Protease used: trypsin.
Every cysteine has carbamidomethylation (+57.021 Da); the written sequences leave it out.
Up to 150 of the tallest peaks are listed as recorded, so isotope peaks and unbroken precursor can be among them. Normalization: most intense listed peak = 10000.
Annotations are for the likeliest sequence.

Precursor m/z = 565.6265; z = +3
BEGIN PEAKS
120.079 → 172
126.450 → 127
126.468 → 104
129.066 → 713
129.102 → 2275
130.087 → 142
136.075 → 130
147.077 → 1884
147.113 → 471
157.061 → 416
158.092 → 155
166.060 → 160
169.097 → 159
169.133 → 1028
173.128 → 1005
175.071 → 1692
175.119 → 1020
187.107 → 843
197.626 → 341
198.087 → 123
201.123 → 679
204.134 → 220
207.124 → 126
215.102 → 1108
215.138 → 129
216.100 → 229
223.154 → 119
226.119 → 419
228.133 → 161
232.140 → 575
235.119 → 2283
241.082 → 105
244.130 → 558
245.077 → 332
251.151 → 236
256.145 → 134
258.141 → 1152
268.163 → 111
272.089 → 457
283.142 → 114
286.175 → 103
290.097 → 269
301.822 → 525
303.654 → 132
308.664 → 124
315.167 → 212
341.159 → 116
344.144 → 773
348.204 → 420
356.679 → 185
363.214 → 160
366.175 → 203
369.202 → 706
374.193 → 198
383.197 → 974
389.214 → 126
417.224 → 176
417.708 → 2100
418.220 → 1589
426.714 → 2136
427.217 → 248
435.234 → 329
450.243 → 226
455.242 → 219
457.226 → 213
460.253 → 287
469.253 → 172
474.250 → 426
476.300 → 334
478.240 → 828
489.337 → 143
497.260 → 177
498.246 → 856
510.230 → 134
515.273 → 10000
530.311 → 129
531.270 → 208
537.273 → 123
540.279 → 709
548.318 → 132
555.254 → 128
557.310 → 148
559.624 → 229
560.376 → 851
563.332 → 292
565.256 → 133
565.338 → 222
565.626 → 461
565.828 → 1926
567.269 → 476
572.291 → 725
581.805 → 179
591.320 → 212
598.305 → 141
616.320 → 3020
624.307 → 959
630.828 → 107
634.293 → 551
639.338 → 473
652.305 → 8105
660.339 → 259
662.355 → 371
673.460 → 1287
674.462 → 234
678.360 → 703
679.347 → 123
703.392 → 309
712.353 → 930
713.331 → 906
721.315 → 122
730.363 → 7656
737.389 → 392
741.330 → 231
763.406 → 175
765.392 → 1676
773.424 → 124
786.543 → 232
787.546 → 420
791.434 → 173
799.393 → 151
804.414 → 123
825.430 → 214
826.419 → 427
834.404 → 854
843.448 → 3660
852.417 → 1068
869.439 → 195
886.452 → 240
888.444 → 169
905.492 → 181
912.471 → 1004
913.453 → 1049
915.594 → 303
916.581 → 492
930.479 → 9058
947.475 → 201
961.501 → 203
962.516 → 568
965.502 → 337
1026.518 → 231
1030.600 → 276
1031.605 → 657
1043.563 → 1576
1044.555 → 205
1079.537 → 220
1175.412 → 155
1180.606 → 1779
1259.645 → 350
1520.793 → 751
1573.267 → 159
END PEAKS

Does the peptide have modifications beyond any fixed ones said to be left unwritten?
No, there is none to report.

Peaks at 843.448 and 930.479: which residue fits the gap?
The match is serine (S): gap 87.031, residue mass 87.032.

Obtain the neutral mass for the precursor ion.
Computed: 1693.858 Da. Method: (m/z − 1.00728) × 3.

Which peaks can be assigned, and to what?
147.08 a2 | 157.06 b2-H2O | 158.09 y1-NH3 | 173.13 IS-CO internal | 175.07 b2 | 175.12 y1 | 198.09 NT-H2O internal | 201.12 IS internal | 207.12 PH-CO internal | 216.10 NT internal | 223.15 HI-CO internal | 228.13 IN internal | 232.14 y2 | 235.12 PH internal | 244.13 DK internal | 251.15 HI internal | 258.14 y4++ | 272.09 b3-H2O | 290.10 b3 | 308.66 y5++ | 315.17 SIN internal | 341.16 PWG internal | 348.20 PHI internal | 356.68 y6-H2O++ | 363.21 KPH internal | 374.19 b7-H2O++ | 383.20 b7++ | 417.71 b8-H2O++ | 418.22 y3 | 426.71 b8++ | 427.22 b8++ isotope | 435.23 PHIS internal | 457.23 y8-NH3++ | 474.25 b9-H2O++ | 476.30 KPHI internal | 478.24 DKPH internal | 497.26 y4-H2O | 498.25 y4-NH3 | 515.27 y4 | 531.27 b10-H2O++ | 540.28 b10++ | 548.32 PHISI internal | 559.62 p-H2O+++ | 565.63 p+++ | 598.31 y5-H2O | 616.32 y5 | 624.31 a6 | 630.83 y11-NH3++ | 634.29 b6-H2O | 652.31 b6 | 703.39 y12++ | 712.35 y6-H2O | 713.33 y6-NH3 | 730.36 y6 | 737.39 a7 | 765.39 b7 | 804.41 y14++ | 825.43 y7-H2O | 826.42 y7-NH3 | 834.40 b8-H2O | 843.45 y7 | 852.42 b8 | 912.47 y8-H2O | 913.45 y8-NH3 | 930.48 y8 | 965.50 b9 | 1043.56 y9 | 1079.54 b10 | 1180.61 b11 | 1259.65 b12-H2O | 1520.79 y13

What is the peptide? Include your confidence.
1. SSDKPHISINTPWGR (confidence 0.99)
Further peaks fit a co-eluting peptide: VDELLATLKK/2 at m/z 565.35, with 147.11 y1 | 215.10 b2 | 344.14 b3 | 489.34 y4 | 560.38 y5 | 673.46 y6 | 786.54 y7 | 915.59 y8